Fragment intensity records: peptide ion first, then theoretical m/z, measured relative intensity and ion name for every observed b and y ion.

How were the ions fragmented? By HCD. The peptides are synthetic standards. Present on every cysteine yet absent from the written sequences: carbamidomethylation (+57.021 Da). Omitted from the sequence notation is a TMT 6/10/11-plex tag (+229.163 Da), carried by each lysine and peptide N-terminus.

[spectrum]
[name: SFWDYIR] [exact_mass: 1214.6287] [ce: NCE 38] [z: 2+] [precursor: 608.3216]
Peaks
{175.119, 88%} y1,{288.203, 6%} y2,{317.202, 19%} b1,{451.266, 84%} y3,{464.271, 19%} b2,{566.293, 6%} y4,{650.350, 9%} b3,{752.373, 6%} y5,{765.377, 100%} b4,{899.441, 7%} y6
{928.440, 27%} b5,{1041.524, 7%} b6

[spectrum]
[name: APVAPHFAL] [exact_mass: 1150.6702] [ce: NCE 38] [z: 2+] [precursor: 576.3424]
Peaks
{203.139, 2%} y2,{301.207, 12%} b1,{398.260, 2%} b2,{401.742, 52%} b6++,{475.276, 8%} b7++,{487.266, 2%} y4,{497.328, 16%} b3,{510.795, 4%} b8++,{568.366, 100%} b4,{584.319, 3%} y5
{665.418, 9%} b5,{802.477, 3%} b6

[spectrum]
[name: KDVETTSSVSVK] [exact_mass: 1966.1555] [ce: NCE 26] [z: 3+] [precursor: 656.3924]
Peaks
{294.218, 4%} b1++,{351.731, 64%} b2++,{376.276, 50%} y1,{401.265, 15%} b3++,{465.787, 35%} b4++,{475.344, 24%} y2,{516.310, 15%} b5++,{562.376, 100%} y3,{566.834, 32%} b6++,{610.350, 43%} b7++
{653.866, 67%} b8++,{661.445, 32%} y4,{703.401, 79%} b9++,{746.917, 48%} b10++,{748.477, 24%} y5,{796.451, 16%} b11++,{835.509, 25%} y6,{930.566, 6%} b4,{936.556, 10%} y7,{1037.604, 18%} y8
{1166.647, 8%} y9,{1265.715, 20%} y10

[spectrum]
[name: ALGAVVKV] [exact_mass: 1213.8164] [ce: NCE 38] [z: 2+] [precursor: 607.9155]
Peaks
{301.207, 100%} b1,{414.291, 64%} b2,{471.313, 31%} b3,{475.344, 59%} y2,{542.350, 58%} b4,{549.376, 56%} b7++,{574.413, 50%} y3,{641.418, 68%} b5,{673.481, 30%} y4,{740.487, 49%} b6
{744.518, 17%} y5,{801.540, 68%} y6,{914.624, 49%} y7

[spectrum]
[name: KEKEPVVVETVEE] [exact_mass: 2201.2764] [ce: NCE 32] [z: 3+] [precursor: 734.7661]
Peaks
{148.060, 14%} y1,{277.103, 14%} y2,{358.739, 1%} b2++,{376.171, 3%} y3,{477.219, 1%} y4,{537.368, 4%} b3++,{587.428, 3%} b1,{601.889, 32%} b4++,{650.416, 7%} b5++,{699.950, 71%} b6++
{716.471, 3%} b2,{749.484, 100%} b7++,{799.018, 58%} b8++,{863.540, 91%} b9++,{914.063, 57%} b10++,{963.598, 7%} b11++,{1028.119, 4%} b12++,{1202.771, 1%} b4

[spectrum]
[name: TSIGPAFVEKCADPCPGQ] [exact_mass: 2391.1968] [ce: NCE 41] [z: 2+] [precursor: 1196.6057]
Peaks
{147.076, 12%} y1,{204.098, 22%} y2,{301.151, 54%} y3,{331.218, 39%} b1,{418.250, 100%} b2,{461.181, 6%} y4,{531.334, 38%} b3,{558.234, 5%} y5,{588.355, 35%} b4,{685.408, 4%} b5
{744.945, 6%} b10++,{756.445, 25%} b6,{824.960, 10%} b11++,{860.479, 6%} b12++,{903.514, 22%} b7,{917.992, 26%} b13++,{1002.582, 10%} b8,{1131.625, 9%} b9

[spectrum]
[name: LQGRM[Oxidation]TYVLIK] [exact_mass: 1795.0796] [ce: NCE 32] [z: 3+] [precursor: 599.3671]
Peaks
{342.721, 42%} b4++,{343.254, 18%} b1,{376.276, 92%} y1,{416.239, 16%} b5++,{466.763, 11%} b6++,{471.313, 8%} b2,{489.360, 89%} y2,{548.295, 24%} b7++,{597.829, 39%} b8++,{602.444, 100%} y3
{654.371, 39%} b9++,{663.394, 5%} y9++,{701.512, 47%} y4,{710.913, 16%} b10++,{727.424, 24%} y10++,{864.576, 37%} y5,{965.623, 18%} y6,{1194.650, 5%} b8

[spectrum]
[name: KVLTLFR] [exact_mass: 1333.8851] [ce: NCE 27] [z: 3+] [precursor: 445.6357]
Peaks
{175.119, 89%} y1,{294.218, 41%} b1++,{322.187, 3%} y2,{343.752, 35%} b2++,{400.294, 38%} b3++,{435.271, 3%} y3,{450.818, 55%} b4++,{507.360, 100%} b5++,{536.319, 12%} y4,{580.894, 56%} b6++
{649.403, 10%} y5